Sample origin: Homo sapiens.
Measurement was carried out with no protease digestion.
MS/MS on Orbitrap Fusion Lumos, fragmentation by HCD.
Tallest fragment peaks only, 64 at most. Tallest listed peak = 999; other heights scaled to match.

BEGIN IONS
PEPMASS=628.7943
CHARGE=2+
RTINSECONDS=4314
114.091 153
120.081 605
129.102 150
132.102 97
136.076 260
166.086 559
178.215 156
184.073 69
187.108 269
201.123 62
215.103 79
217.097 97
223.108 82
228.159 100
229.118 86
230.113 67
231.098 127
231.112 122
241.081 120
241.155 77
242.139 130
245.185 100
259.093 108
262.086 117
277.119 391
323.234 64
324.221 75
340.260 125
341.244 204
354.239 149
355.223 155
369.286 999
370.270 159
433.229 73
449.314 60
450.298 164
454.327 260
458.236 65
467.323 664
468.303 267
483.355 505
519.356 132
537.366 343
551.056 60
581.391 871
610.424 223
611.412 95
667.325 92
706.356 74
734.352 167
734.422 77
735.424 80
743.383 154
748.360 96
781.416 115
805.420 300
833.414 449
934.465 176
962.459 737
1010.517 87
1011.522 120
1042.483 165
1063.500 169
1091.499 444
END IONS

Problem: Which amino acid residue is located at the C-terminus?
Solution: It is phenylalanine (F).

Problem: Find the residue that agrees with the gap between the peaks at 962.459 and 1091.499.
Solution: The gap comes to 129.040. The residue that fits is glutamate (E), residue mass 129.043.

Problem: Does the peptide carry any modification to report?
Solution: No, none to report.

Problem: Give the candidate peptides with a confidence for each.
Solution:
- DVSREFVEEF | 0.99

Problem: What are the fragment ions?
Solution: 120.081 imm F, 166.086 y1, 187.108 a2, 215.103 b2, 277.119 y2-H2O, 458.236 b4, 706.356 a6, 734.352 b6, 805.420 a7, 833.414 b7, 934.465 a8, 962.459 b8, 1042.483 y8, 1063.500 a9, 1091.499 b9